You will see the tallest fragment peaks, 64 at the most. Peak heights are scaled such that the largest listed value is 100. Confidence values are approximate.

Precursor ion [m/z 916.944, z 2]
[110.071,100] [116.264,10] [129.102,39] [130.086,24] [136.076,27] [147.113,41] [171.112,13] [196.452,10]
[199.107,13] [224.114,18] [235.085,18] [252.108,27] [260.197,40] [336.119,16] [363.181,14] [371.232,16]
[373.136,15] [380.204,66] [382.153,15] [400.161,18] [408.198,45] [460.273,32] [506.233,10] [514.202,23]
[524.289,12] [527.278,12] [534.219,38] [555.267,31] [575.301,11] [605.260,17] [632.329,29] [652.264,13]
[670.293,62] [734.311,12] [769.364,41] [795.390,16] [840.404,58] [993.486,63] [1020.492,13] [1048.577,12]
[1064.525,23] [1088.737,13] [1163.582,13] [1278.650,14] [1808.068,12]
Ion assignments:
- y1 +K, 147.113
- y2 +L, 260.197
- y4 +AE, 460.273
- y5 +D, 575.301
- y6 +G, 632.329
- y7 +Y, 795.390
- y9 +PT, 993.486
- y10 +A, 1064.525
- y11 +V, 1163.582
- b4, 408.198
- b5 +F, 555.267
- b6 +D, 670.293
- b7 +V, 769.364
- b8 +A, 840.404
- y1-NH3, 130.086
- y3-H2O, 371.232
- b10-H2O, 1020.492
- a2, 129.102
- a4, 380.204
- int(VA), 171.112
- int(PT), 199.107
- int(NH-CO), 224.114
- int(NH), 252.108
- int(YGD), 336.119
- int(GDAE), 373.136
- int(HFD), 400.161
- int(NHFD), 514.202
- int(PTYGD), 534.219
- int(PTYGDA), 605.260
- immonium H, 110.071
- immonium Y, 136.076
Top hit: GVNHFDVAPTYGDAELK (secure, 99%)
Chemical formula: C82H121N21O27
Calculated mass: 1831.8741 Da
Share of listed intensity explained: 85%
Backbone bonds with an ion: 11 of 16
Measured neutral mass: 1831.873 Da

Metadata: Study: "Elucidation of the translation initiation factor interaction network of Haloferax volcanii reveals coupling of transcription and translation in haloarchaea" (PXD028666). Species: Haloferax volcanii. The study maps the protein-protein interaction network of archaeal translation initiation factors and RNA polymerase subunits in Haloferax volcanii. N-terminally His6-tagged baits were overproduced in deletion or wild-type strains, affinity isolated under high salt, and co-isolated proteins identified by LC-MS/MS, with DHFR-overproducing and empty-vector strains as negative controls, in three biological replicates. Experimental condition: material: cytoplasmic extract, nickel affinity eluate; extract: His6-tag co-affinity isolation, tryptic digest. Protein cleavage by trypsin. Peptides were fragmented with HCD and the spectra were recorded on LTQ Orbitrap Velos.